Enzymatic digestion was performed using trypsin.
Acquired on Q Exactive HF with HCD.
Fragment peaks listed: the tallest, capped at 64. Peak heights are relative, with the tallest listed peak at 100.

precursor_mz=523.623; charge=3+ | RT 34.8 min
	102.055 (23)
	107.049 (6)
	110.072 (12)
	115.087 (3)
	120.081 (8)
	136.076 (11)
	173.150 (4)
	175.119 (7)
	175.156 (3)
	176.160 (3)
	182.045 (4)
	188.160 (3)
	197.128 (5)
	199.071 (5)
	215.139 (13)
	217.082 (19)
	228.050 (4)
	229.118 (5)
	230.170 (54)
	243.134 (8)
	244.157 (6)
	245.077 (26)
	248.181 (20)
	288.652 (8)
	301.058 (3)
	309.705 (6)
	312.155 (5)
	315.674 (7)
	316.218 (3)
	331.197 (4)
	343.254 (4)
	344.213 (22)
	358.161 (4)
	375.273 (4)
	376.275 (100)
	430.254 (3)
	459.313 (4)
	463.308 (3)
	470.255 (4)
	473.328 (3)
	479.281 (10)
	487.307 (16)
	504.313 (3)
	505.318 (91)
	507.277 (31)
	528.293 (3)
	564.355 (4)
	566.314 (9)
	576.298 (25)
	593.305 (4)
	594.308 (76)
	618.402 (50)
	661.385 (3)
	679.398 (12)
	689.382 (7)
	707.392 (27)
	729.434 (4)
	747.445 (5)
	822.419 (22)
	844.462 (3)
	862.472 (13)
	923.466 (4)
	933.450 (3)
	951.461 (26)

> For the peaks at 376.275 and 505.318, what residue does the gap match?
Subtraction gives 129.043, which matches the residue mass of glutamate (E) (129.043).

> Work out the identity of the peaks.
y1 at 376.275 | y2 at 505.318 | b3 at 594.308 | whole tag at 230.170 | y3 at 618.402 | b2 at 507.277 | b4 at 707.392 | internal N(deam)E at 245.077 | b6 at 951.461 | b3-H2O at 576.298 | imm. E at 102.055 | b1 at 344.213 | b5 at 822.419 | internal N(deam)E-CO at 217.082 | y2-H2O at 487.307 | internal EL-CO at 215.139 | y5 at 862.472 | a4 at 679.398 | imm. Y at 136.076 | a2 at 479.281 | a3 at 566.314 | internal EL at 243.134 | b4-H2O at 689.382 | y2-H2O++ at 244.157 | y3++ at 309.705 | y4 at 747.445 | internal IN(deam) at 229.118 | y4-H2O at 729.434 | a6 at 923.466 | internal IN(deam)E at 358.161 | b6-H2O at 933.450 | a1 at 316.218 | y5-H2O at 844.462

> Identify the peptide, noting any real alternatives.
(tmt)-NYSIN(deam)ELEK(tmt) - high

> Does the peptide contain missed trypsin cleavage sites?
There are none.